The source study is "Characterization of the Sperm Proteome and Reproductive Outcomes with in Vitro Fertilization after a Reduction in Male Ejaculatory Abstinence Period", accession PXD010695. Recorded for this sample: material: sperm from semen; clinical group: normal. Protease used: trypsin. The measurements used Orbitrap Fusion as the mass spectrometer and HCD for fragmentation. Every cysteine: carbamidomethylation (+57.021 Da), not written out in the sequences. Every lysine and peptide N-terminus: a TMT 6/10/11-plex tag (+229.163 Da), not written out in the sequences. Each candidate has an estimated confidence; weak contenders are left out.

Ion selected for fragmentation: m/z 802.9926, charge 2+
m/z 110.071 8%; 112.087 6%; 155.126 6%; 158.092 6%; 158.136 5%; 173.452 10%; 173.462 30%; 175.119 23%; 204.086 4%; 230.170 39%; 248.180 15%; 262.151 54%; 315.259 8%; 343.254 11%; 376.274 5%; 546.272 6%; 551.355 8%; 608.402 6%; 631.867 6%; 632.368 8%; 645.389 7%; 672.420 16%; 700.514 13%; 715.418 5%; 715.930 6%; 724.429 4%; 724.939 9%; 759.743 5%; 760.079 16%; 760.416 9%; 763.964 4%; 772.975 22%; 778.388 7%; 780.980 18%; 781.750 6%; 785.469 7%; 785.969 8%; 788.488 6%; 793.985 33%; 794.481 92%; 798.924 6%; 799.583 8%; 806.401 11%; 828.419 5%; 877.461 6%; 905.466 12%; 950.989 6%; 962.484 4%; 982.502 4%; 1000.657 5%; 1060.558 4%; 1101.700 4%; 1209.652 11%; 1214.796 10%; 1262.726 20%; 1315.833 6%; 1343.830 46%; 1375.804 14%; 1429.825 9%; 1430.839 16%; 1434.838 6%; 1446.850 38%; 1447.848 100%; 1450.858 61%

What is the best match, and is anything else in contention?
* IKVSNTLESR (confidence 99%)

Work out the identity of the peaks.
112.087  immonium R-NH3
158.092  y1-NH3
175.119  y1
230.170  cleaved tag
262.151  y2
315.259  a1
343.254  b1
551.355  b6++
631.867  y9++
632.368  y9++ 13C
672.420  b8++
700.514  b2
715.930  b9++
793.985  parent-H2O++
794.481  parent-NH3++
799.583  b3
806.401  y7
905.466  y8
1000.657  b5
1101.700  b6
1214.796  b7
1262.726  y9
1315.833  a8
1343.830  b8

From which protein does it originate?
V-type proton ATPase subunit E 1 (ATP6V1E1, P36543), residues 190 to 199; the same sequence is also encoded elsewhere (other genes: 1).

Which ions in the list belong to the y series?
y1, y2, y7, y8 and y9.

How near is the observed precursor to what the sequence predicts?
Theoretical m/z = 802.9904, thus error = +2.7 ppm.

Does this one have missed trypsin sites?
1, namely after K2.